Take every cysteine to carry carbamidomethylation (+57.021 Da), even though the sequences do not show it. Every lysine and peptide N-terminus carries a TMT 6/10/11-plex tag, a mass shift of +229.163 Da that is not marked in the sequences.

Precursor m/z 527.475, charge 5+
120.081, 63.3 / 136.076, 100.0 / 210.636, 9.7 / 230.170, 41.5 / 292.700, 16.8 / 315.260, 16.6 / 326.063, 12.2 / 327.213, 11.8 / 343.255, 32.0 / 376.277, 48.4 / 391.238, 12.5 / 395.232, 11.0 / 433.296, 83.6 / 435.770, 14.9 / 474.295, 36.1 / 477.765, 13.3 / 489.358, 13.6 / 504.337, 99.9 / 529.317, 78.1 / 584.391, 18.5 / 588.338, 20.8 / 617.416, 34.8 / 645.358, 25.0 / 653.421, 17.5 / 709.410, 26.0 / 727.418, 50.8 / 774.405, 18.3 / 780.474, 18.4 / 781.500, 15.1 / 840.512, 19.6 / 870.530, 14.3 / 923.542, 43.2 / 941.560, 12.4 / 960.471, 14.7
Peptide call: IMNGEADAM[Oxidation]SLDGGFVYIAGK
Posterior probability: 99%
Mods: oxidation on M9
Chemical formula: C110[13C]8H187N25[15N]2O36S2
Share of listed intensity explained: 61%
From protein: Serotransferrin (TF, P02787)
Residues whose order the peaks leave open: A6-D7, A8-V16
Peak annotations:
Y immonium 136.076
y3 504.337
y2 433.296
F immonium 120.081
y1 376.277
whole tag 230.170
b2 474.295
y4 617.416
b1 343.255
b4 645.358
b3 588.338
y5 780.474
b5 774.405
a1 315.260
b7 960.471

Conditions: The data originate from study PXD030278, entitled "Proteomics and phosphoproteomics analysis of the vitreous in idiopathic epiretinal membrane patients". Sample: Homo sapiens. enzyme=trypsin. Acquisition: HCD on Orbitrap Exploris 480.